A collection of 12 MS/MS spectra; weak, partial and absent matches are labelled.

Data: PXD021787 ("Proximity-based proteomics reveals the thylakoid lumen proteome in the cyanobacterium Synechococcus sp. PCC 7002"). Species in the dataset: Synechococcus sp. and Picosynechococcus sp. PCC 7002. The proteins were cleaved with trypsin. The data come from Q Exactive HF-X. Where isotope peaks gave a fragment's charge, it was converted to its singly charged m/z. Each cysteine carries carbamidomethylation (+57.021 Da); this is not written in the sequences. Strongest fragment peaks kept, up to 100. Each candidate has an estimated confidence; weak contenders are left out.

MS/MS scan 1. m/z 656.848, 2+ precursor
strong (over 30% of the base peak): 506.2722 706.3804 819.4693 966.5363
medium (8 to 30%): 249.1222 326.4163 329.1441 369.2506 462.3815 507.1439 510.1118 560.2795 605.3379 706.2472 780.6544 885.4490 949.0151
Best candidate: SGTTFITVPYAR
Chance of being right: 0.90
Other contenders: -
Annotation: 506.27 [y4] | 605.34 [y5] | 706.38 [y6] | 819.47 [y7] | 966.54 [y8] | 329.14 [b4-H2O] | 249.12 [int. TF]

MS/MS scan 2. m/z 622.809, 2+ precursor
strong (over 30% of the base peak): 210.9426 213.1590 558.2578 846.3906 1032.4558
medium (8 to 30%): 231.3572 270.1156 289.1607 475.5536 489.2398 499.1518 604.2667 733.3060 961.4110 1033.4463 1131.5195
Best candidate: IVADLEDAENR
Chance of being right: 0.99
Other contenders: -
Annotation: 289.16 [y2] | 489.24 [y4] | 604.27 [y5] | 733.31 [y6] | 846.39 [y7] | 961.41 [y8] | 1032.46 [y9] | 1131.52 [y10] | 213.16 [b2]

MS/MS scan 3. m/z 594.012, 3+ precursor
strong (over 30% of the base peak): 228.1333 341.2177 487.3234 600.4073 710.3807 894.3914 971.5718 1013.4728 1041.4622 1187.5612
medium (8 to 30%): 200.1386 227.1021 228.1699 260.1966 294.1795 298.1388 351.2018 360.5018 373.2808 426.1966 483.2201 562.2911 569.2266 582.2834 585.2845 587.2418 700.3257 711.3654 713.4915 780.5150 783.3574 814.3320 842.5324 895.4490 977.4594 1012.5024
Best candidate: KVPEAQGVEELINLIK
Chance of being right: 0.99
Other contenders: -
Annotation: 260.20 [y2] | 373.28 [y3] | 487.32 [y4] | 600.41 [y5] | 713.49 [y6] | 842.53 [y7] | 971.57 [y8] | 228.17 [b2] | 710.38 [b7] | 298.14 [int. PEA] | 341.22 [int. LIN] | 426.20 [int. PEAQ] | 483.22 [int. PEAQG] | 582.28 [int. PEAQGV]

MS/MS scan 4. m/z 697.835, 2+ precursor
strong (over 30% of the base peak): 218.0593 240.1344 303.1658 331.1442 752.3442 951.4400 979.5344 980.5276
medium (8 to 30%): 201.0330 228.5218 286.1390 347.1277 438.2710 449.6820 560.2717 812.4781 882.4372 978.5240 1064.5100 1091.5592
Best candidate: GCLIAQPYDTEK
Chance of being right: 0.90
Other contenders: -
Annotation: 752.34 [y6] | 951.44 [y8] | 218.06 [b2] | 331.14 [b3]

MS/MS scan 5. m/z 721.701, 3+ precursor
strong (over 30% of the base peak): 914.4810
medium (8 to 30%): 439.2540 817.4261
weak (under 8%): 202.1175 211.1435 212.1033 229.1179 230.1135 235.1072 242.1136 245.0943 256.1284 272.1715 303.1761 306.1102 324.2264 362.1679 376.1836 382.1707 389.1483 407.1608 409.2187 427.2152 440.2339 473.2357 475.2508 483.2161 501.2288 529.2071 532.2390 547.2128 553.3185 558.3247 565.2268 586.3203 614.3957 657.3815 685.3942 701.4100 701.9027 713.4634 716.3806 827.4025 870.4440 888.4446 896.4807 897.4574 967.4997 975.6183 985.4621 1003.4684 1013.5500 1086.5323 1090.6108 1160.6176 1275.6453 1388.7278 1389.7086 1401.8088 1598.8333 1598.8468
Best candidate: ASTGTM[Oxidation]PLLDFVPTYLHQR
Chance of being right: 0.99
Other contenders: -
Annotation: 303.18 [y2] | 440.23 [y3] | 553.32 [y4] | 716.38 [y5] | 817.43 [y6] | 409.22 [y6^2] | 914.48 [y7] | 1013.55 [y8] | 1160.62 [y9] | 1275.65 [y10] | 1388.73 [y11] | 565.23 [b6] | 888.44 [b9] | 1003.47 [b10] | 897.46 [y7-NH3] | 242.11 [b3-H2O] | 501.23 [b6-CH4SO] | 547.21 [b6-H2O] | 870.44 [b9-H2O] | 985.46 [b10-H2O] | 211.14 [int. PL] | 229.12 [int. LD] | 245.09 [int. M[Oxidation]P] | 306.11 [int. GTM[Oxidation]] | 324.23 [int. PLL] | 362.17 [int. DFV] | 376.18 [int. LDF] | 407.16 [int. TGTM[Oxidation]] | 439.25 [int. PLLD] | 475.25 [int. LDFV] | 586.32 [int. PLLDF] | 685.39 [int. PLLDFV]

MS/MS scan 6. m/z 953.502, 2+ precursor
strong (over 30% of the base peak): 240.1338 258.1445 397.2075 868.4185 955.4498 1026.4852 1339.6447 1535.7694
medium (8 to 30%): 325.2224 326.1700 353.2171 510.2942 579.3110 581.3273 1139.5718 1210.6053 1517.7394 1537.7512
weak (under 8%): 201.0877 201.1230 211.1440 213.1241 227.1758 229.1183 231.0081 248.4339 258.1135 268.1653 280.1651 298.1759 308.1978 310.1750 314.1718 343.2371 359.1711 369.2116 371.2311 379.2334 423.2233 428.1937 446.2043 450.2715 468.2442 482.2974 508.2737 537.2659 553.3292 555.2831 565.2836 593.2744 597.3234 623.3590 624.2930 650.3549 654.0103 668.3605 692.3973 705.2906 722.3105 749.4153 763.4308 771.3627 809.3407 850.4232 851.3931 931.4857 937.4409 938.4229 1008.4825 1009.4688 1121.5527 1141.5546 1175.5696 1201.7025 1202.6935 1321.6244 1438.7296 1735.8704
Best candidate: AVSLPVEAIASPFNSFEK
Chance of being right: 0.98
Other contenders: -
Annotation: 423.22 [y3] | 624.29 [y5] | 771.36 [y6] | 868.42 [y7] | 955.45 [y8] | 1026.49 [y9] | 1139.57 [y10] | 1210.61 [y11] | 1339.64 [y12] | 1438.73 [y13] | 1535.77 [y14] | 1735.87 [y16] | 258.14 [b3] | 371.23 [b4] | 851.39 [y7-NH3] | 937.44 [y8-H2O] | 938.42 [y8-NH3] | 1008.48 [y9-H2O] | 1009.47 [y9-NH3] | 1121.55 [y10-H2O] | 240.13 [b3-H2O] | 353.22 [b4-H2O] | 450.27 [b5-H2O] | 749.42 [b8-H2O] | 201.09 [int. EA] | 201.12 [int. SL] | 211.14 [int. LP] | 229.12 [int. VE] | 280.17 [int. SLP-H2O] | 298.18 [int. SLP] | 314.17 [int. EAI] | 326.17 [int. PVE] | 359.17 [int. PFN] | 369.21 [int. IASP] | 397.21 [int. PVEA] | 446.20 [int. SPFN] | 510.29 [int. PVEAI] | 581.33 [int. PVEAIA] | 593.27 [int. PFNSF] | 722.31 [int. PFNSFE]

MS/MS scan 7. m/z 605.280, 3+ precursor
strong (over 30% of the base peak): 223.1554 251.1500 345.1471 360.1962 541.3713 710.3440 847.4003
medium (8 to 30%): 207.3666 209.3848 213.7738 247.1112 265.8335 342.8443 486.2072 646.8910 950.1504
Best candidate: HLEGCLQEHSGEYVR
Chance of being right: 0.60
Other contenders: something unlisted 0.40
Annotation: 710.34 [y6] | 847.40 [y7] | 251.15 [b2] | 223.16 [a2]

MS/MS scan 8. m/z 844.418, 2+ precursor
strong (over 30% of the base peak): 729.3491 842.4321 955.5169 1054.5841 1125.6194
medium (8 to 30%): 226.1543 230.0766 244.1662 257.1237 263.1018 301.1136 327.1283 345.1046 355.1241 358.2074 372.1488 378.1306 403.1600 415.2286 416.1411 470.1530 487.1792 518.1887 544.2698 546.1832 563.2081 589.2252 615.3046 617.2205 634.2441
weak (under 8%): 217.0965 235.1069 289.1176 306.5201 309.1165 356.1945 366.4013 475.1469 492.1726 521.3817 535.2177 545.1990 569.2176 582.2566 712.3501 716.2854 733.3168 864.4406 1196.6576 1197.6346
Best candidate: FDDNAAVIINAEGNPK
Chance of being right: 0.99
Other contenders: -
Annotation: 244.17 [y2] | 358.21 [y3] | 415.23 [y4] | 544.27 [y5] | 615.30 [y6] | 729.35 [y7] | 842.43 [y8] | 955.52 [y9] | 1054.58 [y10] | 1125.62 [y11] | 1196.66 [y12] | 263.10 [b2] | 378.13 [b3] | 492.17 [b4] | 563.21 [b5] | 634.24 [b6] | 733.32 [b7] | 226.15 [y2-H2O] | 475.15 [b4-NH3] | 545.20 [b5-H2O] | 546.18 [b5-NH3] | 617.22 [b6-NH3] | 716.29 [b7-NH3] | 235.11 [a2] | 230.08 [int. DN] | 257.12 [int. NAA] | 301.11 [int. DNA] | 345.10 [int. DDN] | 356.19 [int. NAAV] | 372.15 [int. DNAA] | 416.14 [int. DDNA]

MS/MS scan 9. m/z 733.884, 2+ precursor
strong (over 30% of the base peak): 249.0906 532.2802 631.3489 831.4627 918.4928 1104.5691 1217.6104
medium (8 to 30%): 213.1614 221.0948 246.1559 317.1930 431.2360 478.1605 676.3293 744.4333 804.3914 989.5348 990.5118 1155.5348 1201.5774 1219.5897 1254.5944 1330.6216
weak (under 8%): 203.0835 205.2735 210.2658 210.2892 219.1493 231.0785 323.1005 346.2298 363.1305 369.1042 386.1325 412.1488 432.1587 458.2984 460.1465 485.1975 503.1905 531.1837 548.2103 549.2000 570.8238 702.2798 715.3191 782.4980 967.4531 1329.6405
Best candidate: VIVSTYQSASGAGAR
Chance of being right: 0.90
Other contenders: -
Annotation: 246.16 [y2] | 431.24 [y5] | 676.33 [y8] | 804.39 [y9] | 967.45 [y10] | 1155.53 [y12] | 1254.59 [y13] | 213.16 [b2]

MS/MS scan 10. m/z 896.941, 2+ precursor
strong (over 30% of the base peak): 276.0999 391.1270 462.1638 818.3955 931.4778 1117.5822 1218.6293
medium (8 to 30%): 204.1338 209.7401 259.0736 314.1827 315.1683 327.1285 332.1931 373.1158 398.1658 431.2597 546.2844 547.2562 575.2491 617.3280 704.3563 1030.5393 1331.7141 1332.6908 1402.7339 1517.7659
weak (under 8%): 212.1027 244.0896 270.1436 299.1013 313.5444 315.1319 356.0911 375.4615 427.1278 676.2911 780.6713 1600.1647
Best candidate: M[Oxidation]QDAITSVINSADVQGK
Chance of being right: 0.99
Other contenders: -
Annotation: 204.13 [y2] | 332.19 [y3] | 431.26 [y4] | 546.28 [y5] | 617.33 [y6] | 704.36 [y7] | 818.40 [y8] | 931.48 [y9] | 1030.54 [y10] | 1117.58 [y11] | 1218.63 [y12] | 1331.71 [y13] | 1402.73 [y14] | 1517.77 [y15] | 276.10 [b2] | 391.13 [b3] | 462.16 [b4] | 575.25 [b5] | 676.29 [b6] | 314.18 [y3-H2O] | 315.17 [y3-NH3] | 212.10 [b2-CH4SO] | 259.07 [b2-NH3] | 327.13 [b3-CH4SO] | 373.12 [b3-H2O] | 398.17 [b4-CH4SO] | 547.26 [a5] | 244.09 [int. QD]

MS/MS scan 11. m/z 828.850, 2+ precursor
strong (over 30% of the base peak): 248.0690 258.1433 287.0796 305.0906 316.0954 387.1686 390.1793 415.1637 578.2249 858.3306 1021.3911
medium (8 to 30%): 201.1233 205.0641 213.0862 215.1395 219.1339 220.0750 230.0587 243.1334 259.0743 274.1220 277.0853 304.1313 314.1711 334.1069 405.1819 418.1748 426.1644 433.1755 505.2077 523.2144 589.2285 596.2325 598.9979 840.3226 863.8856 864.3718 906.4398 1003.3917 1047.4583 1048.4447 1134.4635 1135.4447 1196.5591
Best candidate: EM[Oxidation]GVYFDYICSGLS
Chance of being right: 0.99
Other contenders: -
Annotation: 219.13 [y2] | 523.21 [y5] | 277.09 [b2] | 334.11 [b3] | 433.18 [b4] | 596.23 [b5] | 858.33 [b7] | 1021.39 [b8] | 1134.46 [b9] | 201.12 [y2-H2O] | 258.14 [y3-H2O] | 505.21 [y5-H2O] | 213.09 [b2-CH4SO] | 259.07 [b2-H2O] | 316.10 [b3-H2O] | 415.16 [b4-H2O] | 578.22 [b5-H2O] | 840.32 [b7-H2O] | 1003.39 [b8-H2O] | 405.18 [a4] | 205.06 [int. M[Oxidation]G] | 220.08 [int. CS-CO] | 230.06 [int. CS-H2O] | 248.07 [int. CS] | 274.12 [int. IC] | 287.08 [int. CSG-H2O] | 304.13 [int. M[Oxidation]GV] | 305.09 [int. CSG] | 418.17 [int. ICSG] | 426.16 [int. YFD] | 589.23 [int. YFDY]

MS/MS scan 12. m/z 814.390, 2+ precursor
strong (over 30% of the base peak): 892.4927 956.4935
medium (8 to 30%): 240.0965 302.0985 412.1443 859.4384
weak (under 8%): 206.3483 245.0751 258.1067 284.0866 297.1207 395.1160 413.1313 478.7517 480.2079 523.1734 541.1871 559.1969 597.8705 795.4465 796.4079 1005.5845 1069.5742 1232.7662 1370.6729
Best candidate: EQGDELPPGANM[Oxidation]VVR
Chance of being right: 0.90
Other contenders: -
Annotation: 859.44 [y8] | 956.49 [y9] | 478.75 [y9^2] | 1069.57 [y10] | 1370.67 [y13] | 258.11 [b2] | 559.20 [b5] | 795.45 [y8-CH4SO] | 892.49 [y9-CH4SO] | 1005.58 [y10-CH4SO] | 240.10 [b2-H2O] | 297.12 [b3-H2O] | 412.14 [b4-H2O] | 413.13 [b4-NH3] | 541.19 [b5-H2O] | 245.08 [int. DE] | 284.09 [int. GDE-H2O] | 302.10 [int. GDE]